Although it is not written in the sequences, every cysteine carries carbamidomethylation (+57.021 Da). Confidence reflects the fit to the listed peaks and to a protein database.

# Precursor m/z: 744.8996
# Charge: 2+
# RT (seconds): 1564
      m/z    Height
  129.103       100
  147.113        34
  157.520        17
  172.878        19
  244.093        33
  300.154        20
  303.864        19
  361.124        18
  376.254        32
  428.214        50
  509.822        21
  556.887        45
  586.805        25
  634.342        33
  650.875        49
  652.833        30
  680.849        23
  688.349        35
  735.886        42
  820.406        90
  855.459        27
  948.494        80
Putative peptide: LADQLKADEETKK
Certainty: very strong, 99%
Modified residues: none
Chemical formula: C63H109N17O24
Calculated monoisotopic mass: 1487.7831 Da
Precursor mass error: +1.0 ppm
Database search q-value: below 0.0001
Organism: Bacillus atrophaeus
Order taken from the database: A7-D8, T11-K12
Fragment matches:
- 129.103: y1-H2O
- 147.113: y1
- 244.093: int. DQ
- 300.154: b3
- 376.254: y3
- 428.214: b4
- 586.805: y10-NH3++
- 634.342: y5
- 652.833: y11++
- 688.349: y12++
- 735.886: precursor-H2O++
- 820.406: y7
- 855.459: b8
- 948.494: y8

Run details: The sample material stems from Bacillus atrophaeus ATCC 9372. Recorded for this sample: strain: ATCC 9372; material: spores; extract: SDS-PAGE single band, trypsin digest. Digestion of the proteins employed trypsin. These spectra were measured on Q Exactive HF.